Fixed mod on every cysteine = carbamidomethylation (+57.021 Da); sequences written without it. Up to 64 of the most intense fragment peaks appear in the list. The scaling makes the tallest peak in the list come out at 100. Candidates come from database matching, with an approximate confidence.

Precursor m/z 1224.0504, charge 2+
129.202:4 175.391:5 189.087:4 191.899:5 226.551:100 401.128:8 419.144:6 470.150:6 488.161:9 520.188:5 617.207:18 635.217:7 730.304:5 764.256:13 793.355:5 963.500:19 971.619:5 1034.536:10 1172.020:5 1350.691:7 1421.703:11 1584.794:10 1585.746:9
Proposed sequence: [+42.0106]-SDSSSEEVYATTNAPTSTTESIK (highly likely)
Modified residues: acetylation on the N-terminus
Theoretical neutral mass: 2446.0871 Da
Precursor error: -0.3 ppm
Cleavages seen: 8 of 22
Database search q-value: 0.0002
Source protein: Mitochondrial carrier (FOMPIDRAFT_1022073, S8EFP6)
Location: 2-24
Neutral mass: 2446.086 Da
Residues the ladder does not order: S1-S4, S5-E6, T11-N13, P15-K23
Identified fragments: 963.500 (y9), 617.207 (b6-H2O), 764.256 (b7), 1421.703 (y14), 1584.794 (y15), 1034.536 (y10), 488.161 (b5-H2O), 401.128 (b4-H2O), 635.217 (b6), 1350.691 (y13), 419.144 (b4), 189.087 (internal TS)

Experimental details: The analysed material came from Fomitopsis pinicola. Enzyme used for proteolysis: trypsin. The data come from Orbitrap Exploris 480.